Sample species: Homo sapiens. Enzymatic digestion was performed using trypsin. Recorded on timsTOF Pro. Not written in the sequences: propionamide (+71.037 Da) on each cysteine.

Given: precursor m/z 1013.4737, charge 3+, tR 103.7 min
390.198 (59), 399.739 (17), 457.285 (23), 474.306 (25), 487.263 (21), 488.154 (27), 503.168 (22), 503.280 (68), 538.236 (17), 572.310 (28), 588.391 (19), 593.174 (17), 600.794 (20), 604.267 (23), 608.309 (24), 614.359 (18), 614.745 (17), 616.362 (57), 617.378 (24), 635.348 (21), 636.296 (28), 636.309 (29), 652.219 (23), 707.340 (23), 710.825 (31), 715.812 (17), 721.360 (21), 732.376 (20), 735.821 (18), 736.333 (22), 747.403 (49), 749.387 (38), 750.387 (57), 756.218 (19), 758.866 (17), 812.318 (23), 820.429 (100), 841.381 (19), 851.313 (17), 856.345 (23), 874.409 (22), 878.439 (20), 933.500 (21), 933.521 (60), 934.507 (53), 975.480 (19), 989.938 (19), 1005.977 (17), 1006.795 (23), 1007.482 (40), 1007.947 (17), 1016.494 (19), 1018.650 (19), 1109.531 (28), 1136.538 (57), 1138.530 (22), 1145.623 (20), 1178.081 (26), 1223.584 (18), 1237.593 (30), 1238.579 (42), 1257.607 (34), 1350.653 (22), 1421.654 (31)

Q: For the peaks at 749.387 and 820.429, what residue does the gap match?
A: With a residue mass of 71.037, alanine (A) matches the gap of 71.042.

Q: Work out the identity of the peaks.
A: 390.198 -> y_3 +NEK | 503.280 -> y_4 +L | 616.362 -> y_5 +L | 747.403 -> y_6 +M | 1007.482 -> y_8 +ME | 1136.538 -> y_9 +E | 1237.593 -> y_10 +T | 1350.653 -> y_11 +I | 636.309 -> b_5 | 749.387 -> b_6 +L | 820.429 -> b_7 +A | 933.521 -> b_8 +I | 608.309 -> a_5

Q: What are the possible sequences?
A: LVMEYLAICDECYITEMEMLLNEK
Certainty: high

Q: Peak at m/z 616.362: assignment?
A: The ion y_5 accounts for m/z 616.362: the last 5 residues (LLNEK), charge 1+.

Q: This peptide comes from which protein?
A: Glycine--tRNA ligase (GARS1, P41250), residues 514 to 537.

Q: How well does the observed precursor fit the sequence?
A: Calculated m/z 1013.4695 implies an error of +4.1 ppm.

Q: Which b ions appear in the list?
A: b5, b6, b7 and b8.